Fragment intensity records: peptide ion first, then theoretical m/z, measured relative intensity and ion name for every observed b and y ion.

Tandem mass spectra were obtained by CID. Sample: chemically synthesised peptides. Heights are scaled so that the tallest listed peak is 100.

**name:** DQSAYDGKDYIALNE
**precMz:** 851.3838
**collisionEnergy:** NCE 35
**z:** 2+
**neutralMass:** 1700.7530
Mass,rel. int.,Ion
244.0928,6,b2
262.1034,33,y2
331.1248,8,b3
375.1874,27,y3
402.1619,12,b4
433.1880,4,b8++
446.2245,41,y4
483.2505,4,y8++
490.7014,4,b9++
511.7613,8,y9++
559.3086,18,y5
565.2253,29,b5
569.2748,8,y10++
572.2331,6,b10++
650.8064,57,y11++
664.2937,100,b12++
680.2522,27,b6
686.3250,16,y12++
720.8357,67,b13++
722.3719,33,y6
729.8410,31,y13++
737.2737,12,b7
777.8572,82,b14++
793.8703,78,y14++
837.3989,14,y7

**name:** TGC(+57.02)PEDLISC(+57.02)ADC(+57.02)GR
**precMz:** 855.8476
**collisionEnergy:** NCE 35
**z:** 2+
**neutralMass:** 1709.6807
Mass,rel. int.,Ion
319.1071,7,b3
392.1711,11,y3
413.1525,2,y7++
416.1598,2,b4
469.6946,2,y8++
507.1980,9,y4
545.2025,2,b5
578.2351,11,y5
583.7501,1,y10++
660.2294,11,b6
696.7977,43,y12++
738.2657,21,y6
773.3134,14,b7
776.8130,34,y13++
805.3238,3,y14++
825.2978,100,y7
886.3975,31,b8
938.3818,38,y8
973.4295,6,b9
1051.4659,18,y9
1133.4602,4,b10
1166.4929,10,y10
1204.4973,6,b11
1295.5355,1,y11
1319.5242,7,b12
1392.5883,41,y12
1479.5549,3,b13
1536.5763,2,b14

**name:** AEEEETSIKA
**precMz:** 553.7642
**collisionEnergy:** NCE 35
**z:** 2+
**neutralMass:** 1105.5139
Mass,rel. int.,Ion
201.0870,43,b2
218.1499,39,y2
330.1296,11,b3
331.2340,8,y3
389.2031,3,y7++
418.2660,24,y4
453.7244,16,y8++
459.1722,14,b4
509.2404,46,b9++
518.2457,10,y9++
519.3137,25,y5
588.2148,21,b5
648.3563,21,y6
689.2625,29,b6
776.2945,8,b7
777.3989,32,y7
889.3785,72,b8
906.4415,100,y8
1017.4735,2,b9

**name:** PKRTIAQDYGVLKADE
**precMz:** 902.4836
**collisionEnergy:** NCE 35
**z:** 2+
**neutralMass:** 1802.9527
Mass,rel. int.,Ion
382.2561,2,b3
462.2195,11,y4
483.3038,1,b4
565.8013,2,b10++
569.2748,1,y10++
575.3035,11,y5
596.3879,3,b5
604.7933,1,y11++
615.3355,17,b11++
667.4250,4,b6
671.8775,35,b12++
674.3719,2,y6
731.3934,5,y7
735.9250,23,b13++
771.4435,43,b14++
789.9097,6,y14++
795.4835,15,b7
828.9570,100,b15++
853.9572,4,y15++
894.4567,81,y8
910.5105,52,b8
1009.4836,5,y9
1073.5739,10,b9
1130.5953,4,b10
1137.5422,2,y10
1208.5793,5,y11
1229.6637,29,b11
1342.7478,23,b12
1422.7111,2,y13

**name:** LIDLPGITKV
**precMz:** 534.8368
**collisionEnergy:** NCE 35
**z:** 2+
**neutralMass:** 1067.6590
Mass,rel. int.,Ion
227.1754,24,b2
246.1812,5,y2
342.2024,24,b3
347.2289,7,y3
455.2864,25,b4
476.2973,8,b9++
478.2948,2,y9++
517.3344,3,y5
552.3392,2,b5
614.3872,53,y6
722.4447,8,b7
727.4713,10,y7
823.4924,11,b8
842.4982,100,y8
951.5873,3,b9
955.5823,2,y9

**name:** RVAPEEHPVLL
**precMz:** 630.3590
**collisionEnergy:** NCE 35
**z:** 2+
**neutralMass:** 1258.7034
Mass,rel. int.,Ion
245.1860,3,y2
327.2139,2,b3
410.2090,13,b7++
424.2667,2,b4
441.3072,14,y4
458.7354,8,b8++
508.2696,85,b9++
552.3084,5,y10++
553.3093,10,b5
564.8116,100,b10++
578.3661,3,y5
682.3519,8,b6
707.4086,5,y6
819.4108,36,b7
836.4512,6,y7
933.5040,2,y8
1015.5320,2,b9

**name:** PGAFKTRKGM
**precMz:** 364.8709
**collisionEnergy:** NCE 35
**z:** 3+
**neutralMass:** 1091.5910
Mass,rel. int.,Ion
155.0815,2,b2
226.1186,2,b3
296.6654,3,y5++
373.1870,2,b4
434.2471,7,y7++
443.7665,6,b8++
469.7657,10,y8++
472.2773,5,b9++
491.2759,2,y4
498.2764,100,y9++
501.2820,3,b5
592.3235,4,y5

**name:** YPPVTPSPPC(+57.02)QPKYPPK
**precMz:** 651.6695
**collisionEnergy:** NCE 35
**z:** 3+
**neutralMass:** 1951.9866
Mass,rel. int.,Ion
261.1234,5,b2
341.2183,2,y3
429.2476,1,y7++
457.2445,3,b4
504.2816,1,y4
558.2922,5,b5
606.3157,9,y10++
632.3766,2,y5
698.3581,25,y12++
725.3634,1,b13++
729.4294,2,y6
742.3770,2,b7
748.8820,17,y13++
798.4161,3,y14++
806.8951,2,b14++
839.4298,2,b8
846.9425,100,y15++
855.4214,2,b15++
895.4689,3,y16++

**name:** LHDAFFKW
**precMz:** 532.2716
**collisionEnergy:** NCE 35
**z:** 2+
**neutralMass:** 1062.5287
Mass,rel. int.,Ion
205.0972,63,y1
219.1108,2,b4++
251.1503,65,b2
292.6450,6,b5++
314.1681,4,y4++
333.1921,15,y2
349.6867,2,y5++
366.1772,20,b3
407.2001,4,y6++
430.2267,18,b7++
437.2143,10,b4
475.7296,100,y7++
480.2605,15,y3
584.2827,23,b5
627.3289,13,y4
698.3661,16,y5
731.3511,81,b6
813.3930,93,y6
859.4461,90,b7
950.4519,3,y7